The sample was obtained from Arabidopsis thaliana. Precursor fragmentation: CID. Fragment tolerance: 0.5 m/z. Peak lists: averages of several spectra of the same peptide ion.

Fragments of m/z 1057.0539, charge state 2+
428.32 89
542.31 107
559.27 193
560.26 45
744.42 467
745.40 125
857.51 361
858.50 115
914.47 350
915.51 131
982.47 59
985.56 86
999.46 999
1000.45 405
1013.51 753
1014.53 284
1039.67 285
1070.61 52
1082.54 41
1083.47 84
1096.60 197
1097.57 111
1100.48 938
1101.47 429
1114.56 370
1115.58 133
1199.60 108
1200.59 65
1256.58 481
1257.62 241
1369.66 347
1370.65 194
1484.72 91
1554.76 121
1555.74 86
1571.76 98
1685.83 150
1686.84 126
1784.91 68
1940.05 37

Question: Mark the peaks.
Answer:
y5: 559.27
y9: 999.46
y10: 1100.48
y11: 1199.60
y12: 1256.58
y13: 1369.66
y14: 1484.72
y15: 1571.76
y16: 1685.83
y17: 1784.91
b3: 428.32
b4: 542.31
b6: 744.42
b7: 857.51
b8: 914.47
b9: 1013.51
b10: 1114.56
b14: 1554.76
y9-NH3: 982.47
y10-H2O: 1082.54
y10-NH3: 1083.47
b10-H2O: 1096.60
a9: 985.56
y5 isotope: 560.26
b6 isotope: 745.40
b7 isotope: 858.50
b8 isotope: 915.51
y9 isotope: 1000.45
b9 isotope: 1014.53
y10 isotope: 1101.47
b10 isotope: 1115.58
y11 isotope: 1200.59
y12 isotope: 1257.62
y13 isotope: 1370.65
b14 isotope: 1555.74
y16 isotope: 1686.84

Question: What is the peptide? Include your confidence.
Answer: [iTRAQ4plex]-AIVNSDLGVTPNNDGDVIR
Reliability: 0.99
Competing matches: n/a

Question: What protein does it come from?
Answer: Ribosome-recycling factor, chloroplastic (RRF, Q9M1X0), residues 171 to 189.